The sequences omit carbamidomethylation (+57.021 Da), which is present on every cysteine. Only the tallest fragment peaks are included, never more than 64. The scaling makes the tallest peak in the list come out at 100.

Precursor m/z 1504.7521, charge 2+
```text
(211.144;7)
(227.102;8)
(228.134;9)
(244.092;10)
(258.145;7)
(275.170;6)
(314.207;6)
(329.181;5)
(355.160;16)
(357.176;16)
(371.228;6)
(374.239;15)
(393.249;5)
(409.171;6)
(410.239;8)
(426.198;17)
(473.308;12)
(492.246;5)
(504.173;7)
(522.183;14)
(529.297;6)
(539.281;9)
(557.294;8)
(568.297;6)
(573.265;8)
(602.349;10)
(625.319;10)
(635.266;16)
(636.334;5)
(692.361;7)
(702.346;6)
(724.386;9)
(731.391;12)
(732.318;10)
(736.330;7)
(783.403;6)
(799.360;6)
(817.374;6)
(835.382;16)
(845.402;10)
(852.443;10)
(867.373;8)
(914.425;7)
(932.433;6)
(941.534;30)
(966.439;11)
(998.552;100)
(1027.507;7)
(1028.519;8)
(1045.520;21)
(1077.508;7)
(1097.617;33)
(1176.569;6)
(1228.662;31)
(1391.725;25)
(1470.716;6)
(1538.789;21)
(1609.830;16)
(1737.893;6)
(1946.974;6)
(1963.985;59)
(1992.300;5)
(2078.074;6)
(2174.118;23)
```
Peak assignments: 275.170 [y(2)], 374.239 [y(3)], 473.308 [y(4)], 602.349 [y(5)], 731.391 [y(6)], 941.534 [y(8)], 998.552 [y(9)], 1097.617 [y(10)], 1228.662 [y(11)], 1391.725 [y(12)], 1538.789 [y(13)], 1609.830 [y(14)], 1737.893 [y(15)], 1963.985 [y(17)], 2174.118 [y(19)], 314.207 [b(3)], 371.228 [b(4)], 557.294 [b(6)], 835.382 [b(8)], 932.433 [b(9)], 1045.520 [b(10)], 1470.716 [b(14)], 258.145 [y(2)-NH3], 1946.974 [y(17)-NH3], 410.239 [b(5)-H2O], 539.281 [b(6)-H2O], 702.346 [b(7)-H2O], 817.374 [b(8)-H2O], 914.425 [b(9)-H2O], 1027.507 [b(10)-H2O], 529.297 [a(6)], 211.144 [int. PL], 227.102 [int. PE], 228.134 [int. VQ], 244.092 [int. GGE], 355.160 [int. PEQ], 357.176 [int. LGGE], 426.198 [int. PEQA], 568.297 [int. PIEEV], 573.265 [int. PEQAF], 636.334 [int. PLPEQA], 736.330 [int. PEQAFY], 1028.519 [b(10)-H2O iso1]
Candidate: SILGGEYDPLPEQAFYMVGPIEEVVQK
ID confidence: 0.99
Modified residues: none
Elemental formula: C138H210N30O43S
Calculated mass: 3007.4889 Da
Intensity explained: 79%
Bonds covered: 19 of 26
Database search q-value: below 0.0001
From protein: ATP synthase subunit beta (LOC127365932, A0A8C4INV2)
Organism: Dicentrarchus labrax

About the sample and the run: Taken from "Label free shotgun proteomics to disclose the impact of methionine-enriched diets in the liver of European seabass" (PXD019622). Sample from Dicentrarchus labrax. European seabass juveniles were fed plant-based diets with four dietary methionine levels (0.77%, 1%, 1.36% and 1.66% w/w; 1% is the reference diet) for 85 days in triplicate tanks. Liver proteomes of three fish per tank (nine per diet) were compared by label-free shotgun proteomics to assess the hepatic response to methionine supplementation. The sample: material: liver; time: 85 days of feeding. The sample was digested using trypsin. Measurements were performed with Q Exactive as the instrument.